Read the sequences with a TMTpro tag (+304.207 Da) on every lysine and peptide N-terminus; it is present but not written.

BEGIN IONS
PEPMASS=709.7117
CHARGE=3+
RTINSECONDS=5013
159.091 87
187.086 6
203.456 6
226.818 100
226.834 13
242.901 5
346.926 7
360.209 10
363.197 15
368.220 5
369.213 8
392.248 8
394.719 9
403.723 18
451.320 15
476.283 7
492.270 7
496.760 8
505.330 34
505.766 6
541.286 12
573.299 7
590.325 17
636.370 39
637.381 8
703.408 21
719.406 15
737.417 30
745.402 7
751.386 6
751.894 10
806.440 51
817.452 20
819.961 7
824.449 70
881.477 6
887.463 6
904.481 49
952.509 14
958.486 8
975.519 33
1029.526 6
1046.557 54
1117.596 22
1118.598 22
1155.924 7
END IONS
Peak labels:
363.197 y3
476.283 y4
590.325 y5
703.408 y6
817.452 y7
904.481 y8
975.519 y9
1046.557 y10
1117.596 y11
392.248 b1
505.330 b2
636.370 b3
737.417 b4
824.449 b5
573.299 y5-NH3
887.463 y8-NH3
958.486 y9-NH3
1029.526 y10-NH3
719.406 b4-H2O
806.440 b5-H2O
159.091 immonium W
1118.598 y11 M+1
Assignment: SLMTSWAAASNLNLTSR (confident)
Modifications: only the fixed ones
Calculated monoisotopic mass: 2126.1115 Da
Precursor error: +0.8 ppm
Backbone bonds with an ion: 14 of 16
Species: Bdellovibrio bacteriovorus
Observed mass: 2126.113 Da

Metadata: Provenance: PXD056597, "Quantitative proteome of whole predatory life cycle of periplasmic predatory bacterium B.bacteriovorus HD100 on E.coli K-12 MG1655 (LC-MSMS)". Origin (species): Bdellovibrio bacteriovorus HD100. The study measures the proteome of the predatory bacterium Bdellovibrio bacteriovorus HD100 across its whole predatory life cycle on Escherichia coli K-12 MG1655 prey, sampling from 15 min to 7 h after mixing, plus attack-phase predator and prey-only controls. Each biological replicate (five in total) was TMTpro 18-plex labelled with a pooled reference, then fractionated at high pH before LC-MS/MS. Conditions of this sample: strain: HD100 and K-12 MG1655; material: cell pellet; genotype: wild type; medium: Ca/HEPES buffer. The enzyme used for digestion was trypsin. Mass spectrometer used: Orbitrap Fusion Lumos.